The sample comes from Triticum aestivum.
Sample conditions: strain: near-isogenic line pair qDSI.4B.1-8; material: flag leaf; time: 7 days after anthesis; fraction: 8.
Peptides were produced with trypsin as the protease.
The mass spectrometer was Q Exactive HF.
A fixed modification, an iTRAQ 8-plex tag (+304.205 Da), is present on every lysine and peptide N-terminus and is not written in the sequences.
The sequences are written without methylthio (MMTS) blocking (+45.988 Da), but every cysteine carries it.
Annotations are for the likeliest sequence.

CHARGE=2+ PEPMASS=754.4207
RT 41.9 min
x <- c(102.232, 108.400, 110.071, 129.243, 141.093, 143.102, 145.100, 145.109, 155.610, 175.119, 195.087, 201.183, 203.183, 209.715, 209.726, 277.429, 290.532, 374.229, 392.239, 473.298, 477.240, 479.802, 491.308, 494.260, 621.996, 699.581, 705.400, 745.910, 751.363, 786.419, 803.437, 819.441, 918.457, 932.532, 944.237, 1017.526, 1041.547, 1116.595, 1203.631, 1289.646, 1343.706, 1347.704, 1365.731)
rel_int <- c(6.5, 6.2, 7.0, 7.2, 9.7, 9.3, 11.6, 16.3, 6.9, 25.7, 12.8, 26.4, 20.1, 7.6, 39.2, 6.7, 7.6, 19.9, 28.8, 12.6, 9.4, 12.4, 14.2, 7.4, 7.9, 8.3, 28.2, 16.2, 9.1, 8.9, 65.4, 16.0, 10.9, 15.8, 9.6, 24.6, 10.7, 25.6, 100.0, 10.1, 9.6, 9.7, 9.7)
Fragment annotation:
175.119  y1
477.240  y4
803.437  y7
918.457  y8
1017.526  y9
1116.595  y10
392.239  b1
491.308  b2
705.400  b4
819.441  b5
932.532  b6
786.419  y7-17
473.298  b2-18
745.910  parent-17^2
Possible sequences:
#1 SVVDNLVSNTR (confidence 0.99)
Precursor error: -2.7 ppm
Cleavages seen: 8 of 10
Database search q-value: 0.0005
From protein: PspA/IM30 family protein (LOC123062956, A0A3B6EQ14)
Taxon: Triticum aestivum